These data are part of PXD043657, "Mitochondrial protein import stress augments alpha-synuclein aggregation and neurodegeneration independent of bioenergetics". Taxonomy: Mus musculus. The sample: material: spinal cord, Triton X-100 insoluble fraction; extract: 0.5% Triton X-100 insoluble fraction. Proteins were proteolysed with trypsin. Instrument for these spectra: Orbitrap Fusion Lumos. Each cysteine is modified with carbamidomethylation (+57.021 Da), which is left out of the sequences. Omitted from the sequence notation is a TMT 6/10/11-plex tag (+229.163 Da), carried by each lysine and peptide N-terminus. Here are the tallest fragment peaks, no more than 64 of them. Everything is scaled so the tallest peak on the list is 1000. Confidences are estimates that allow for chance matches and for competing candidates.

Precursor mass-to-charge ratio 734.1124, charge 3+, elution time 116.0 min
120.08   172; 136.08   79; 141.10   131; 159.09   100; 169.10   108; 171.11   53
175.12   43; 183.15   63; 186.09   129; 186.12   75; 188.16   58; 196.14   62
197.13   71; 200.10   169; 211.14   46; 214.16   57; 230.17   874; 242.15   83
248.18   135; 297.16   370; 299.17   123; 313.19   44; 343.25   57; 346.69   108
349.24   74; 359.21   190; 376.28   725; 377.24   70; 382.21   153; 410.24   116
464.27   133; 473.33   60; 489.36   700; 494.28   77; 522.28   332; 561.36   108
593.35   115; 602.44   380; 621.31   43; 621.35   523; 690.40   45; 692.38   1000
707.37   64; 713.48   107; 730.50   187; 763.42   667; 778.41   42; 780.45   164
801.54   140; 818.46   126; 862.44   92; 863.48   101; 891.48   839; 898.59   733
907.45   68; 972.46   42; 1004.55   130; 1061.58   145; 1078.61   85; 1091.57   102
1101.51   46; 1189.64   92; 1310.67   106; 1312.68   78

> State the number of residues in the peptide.
16 residues in total.

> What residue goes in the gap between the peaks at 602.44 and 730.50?
The separation is 128.06, consistent with glutamine (Q) at residue mass 128.06.

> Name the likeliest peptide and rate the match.
EYVAAQLGQLPAQLLK
Confidence: firm, 99%
Could also be: nothing close

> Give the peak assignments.
376.28 [y1], 489.36 [y2], 602.44 [y3], 730.50 [y4], 801.54 [y5], 898.59 [y6], 359.21 [b1], 522.28 [b2], 621.35 [b3], 692.38 [b4], 763.42 [b5], 891.48 [b6], 1004.55 [b7], 1061.58 [b8], 1189.64 [b9], 713.48 [y4-17], 494.28 [a2], 593.35 [a3], 863.48 [a6], 141.10 [internal PA-28], 169.10 [internal PA], 171.11 [internal VA], 183.15 [internal LP-28], 186.09 [internal GQ], 200.10 [internal AQ], 211.14 [internal LP], 214.16 [internal QL-28], 242.15 [internal QL], 297.16 [internal PAQ], 299.17 [internal QLG], 313.19 [internal AQL], 410.24 [internal QLPA], 136.08 [Y immonium], 230.17 [intact tag]

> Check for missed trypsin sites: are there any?
No missed cleavages.

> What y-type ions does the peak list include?
y1, y2, y3, y4, y5 and y6.

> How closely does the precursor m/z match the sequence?
The expected m/z is 734.1084, making the error +5.5 ppm.

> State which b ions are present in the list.
b1, b2, b3, b4, b5, b6, b7, b8 and b9.